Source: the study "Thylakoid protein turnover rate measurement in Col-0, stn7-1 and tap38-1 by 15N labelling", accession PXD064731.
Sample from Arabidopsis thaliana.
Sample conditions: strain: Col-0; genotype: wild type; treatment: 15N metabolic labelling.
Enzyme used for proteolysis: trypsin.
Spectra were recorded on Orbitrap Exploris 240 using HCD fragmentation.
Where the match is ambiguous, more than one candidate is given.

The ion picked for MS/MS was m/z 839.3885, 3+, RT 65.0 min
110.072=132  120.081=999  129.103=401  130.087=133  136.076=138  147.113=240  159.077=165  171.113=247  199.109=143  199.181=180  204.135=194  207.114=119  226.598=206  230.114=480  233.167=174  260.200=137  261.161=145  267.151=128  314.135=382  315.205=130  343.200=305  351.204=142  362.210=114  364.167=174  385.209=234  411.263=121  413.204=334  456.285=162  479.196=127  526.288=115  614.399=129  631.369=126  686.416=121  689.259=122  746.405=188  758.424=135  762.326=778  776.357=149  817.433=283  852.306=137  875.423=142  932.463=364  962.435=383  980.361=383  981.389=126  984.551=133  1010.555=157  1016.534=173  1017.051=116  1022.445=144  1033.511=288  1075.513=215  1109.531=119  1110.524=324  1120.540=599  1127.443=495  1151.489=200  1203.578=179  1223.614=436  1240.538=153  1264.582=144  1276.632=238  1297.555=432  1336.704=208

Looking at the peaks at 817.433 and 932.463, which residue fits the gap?
The gap is 115.030, which matches aspartate (D), residue mass 115.027.

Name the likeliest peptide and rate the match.
DSFDSHYQFLGVSTDADLEEIK
Chance of being right: 0.99
Close rivals: -

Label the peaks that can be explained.
imm H at 110.072, imm F at 120.081, y1-H2O at 129.103, y1-NH3 at 130.087, imm Y at 136.076, y1 at 147.113, y2 at 260.200, y5 at 631.369, b6 at 689.259, y6 at 746.405, y7 at 817.433, y8 at 932.463, y9 at 1033.511, y19-NH3²⁺ at 1075.513, y10 at 1120.540, b9 at 1127.443, b10 at 1240.538, y12 at 1276.632, b11 at 1297.555